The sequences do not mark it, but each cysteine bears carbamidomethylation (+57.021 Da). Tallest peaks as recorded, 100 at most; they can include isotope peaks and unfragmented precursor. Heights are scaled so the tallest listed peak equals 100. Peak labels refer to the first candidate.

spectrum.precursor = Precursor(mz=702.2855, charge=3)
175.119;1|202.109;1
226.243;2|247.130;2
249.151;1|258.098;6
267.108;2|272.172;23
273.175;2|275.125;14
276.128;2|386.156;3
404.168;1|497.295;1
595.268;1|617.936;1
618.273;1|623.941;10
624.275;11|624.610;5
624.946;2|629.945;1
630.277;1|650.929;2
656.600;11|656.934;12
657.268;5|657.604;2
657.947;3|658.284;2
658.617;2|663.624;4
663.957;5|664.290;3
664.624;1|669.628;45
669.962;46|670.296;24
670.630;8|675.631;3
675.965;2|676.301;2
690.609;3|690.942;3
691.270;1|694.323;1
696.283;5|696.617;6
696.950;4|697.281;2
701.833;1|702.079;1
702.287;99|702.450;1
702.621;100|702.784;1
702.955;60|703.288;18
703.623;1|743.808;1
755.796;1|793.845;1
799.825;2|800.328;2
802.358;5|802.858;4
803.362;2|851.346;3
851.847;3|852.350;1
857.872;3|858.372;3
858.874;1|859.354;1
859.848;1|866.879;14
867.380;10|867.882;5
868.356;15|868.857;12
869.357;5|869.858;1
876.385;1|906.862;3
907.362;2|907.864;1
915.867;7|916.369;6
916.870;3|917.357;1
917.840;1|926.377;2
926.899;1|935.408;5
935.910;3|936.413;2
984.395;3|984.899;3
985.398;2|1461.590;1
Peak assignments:
175.119	y1
272.172	y2
595.268	y4
926.377	y7
851.346	y14++
915.867	y15++
984.395	y16++
656.600	y16+++
275.125	b2
404.168	b3
755.796	b13++
497.295	y4-H3PO4
249.151	y4-H3PO4++
694.323	y12-H3PO4++
802.358	y14-H3PO4++
866.879	y15-H3PO4++
906.862	y15-H2O++
935.408	y16-H3PO4++
386.156	b3-H2O
868.356	b15-H3PO4++
247.130	a2
669.628	precursor-H3PO4+++
696.283	precursor-H2O+++
702.287	precursor+++
267.108	HE internal
273.175	y2 M+1
276.128	b2 M+1
656.934	y16+++ M+1
657.268	y16+++ M+2
657.604	y16+++ M+3
669.962	precursor-H3PO4+++ M+1
670.296	precursor-H3PO4+++ M+2
670.630	precursor-H3PO4+++ M+3
696.617	precursor-H2O+++ M+1
696.950	precursor-H2O+++ M+2
697.281	precursor-H2O+++ M+3
702.621	precursor+++ M+1
702.955	precursor+++ M+2
703.288	precursor+++ M+3
802.858	y14-H3PO4++ M+1
803.362	y14-H3PO4++ M+2
851.847	y14++ M+1
852.350	y14++ M+2
867.380	y15-H3PO4++ M+1
867.882	y15-H3PO4++ M+2
868.857	b15-H3PO4++ M+1
869.357	b15-H3PO4++ M+2
869.858	b15-H3PO4++ M+3
907.362	y15-H2O++ M+1
907.864	y15-H2O++ M+2
916.369	y15++ M+1
916.870	y15++ M+2
935.910	y16-H3PO4++ M+1
936.413	y16-H3PO4++ M+2
984.899	y16++ M+1
985.398	y16++ M+2
Best match: HHESEYGTTHSEDRS[Phospho]PR, almost certain
PTMs: phosphorylation on S15 | Theoretical neutral mass: 2103.8396 Da | Error: -2.3 ppm | Explained intensity: 86% | Cleavages seen: 7 of 16 | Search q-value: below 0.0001 | Residues the ladder does not order: S4-H10, S11-D13, R14-S15

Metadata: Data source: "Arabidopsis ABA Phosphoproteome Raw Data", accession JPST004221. In terms of species, the sample is from Arabidopsis thaliana. Experimental condition: strain: Col-0; genotype: wild type; material: root; treatment: abscisic acid (ABA); dose: 50 µM; time: 0 min; extract: phosphopeptide enrichment (HAMMOC). Proteolytic enzyme: trypsin. Acquired on Q Exactive with HCD.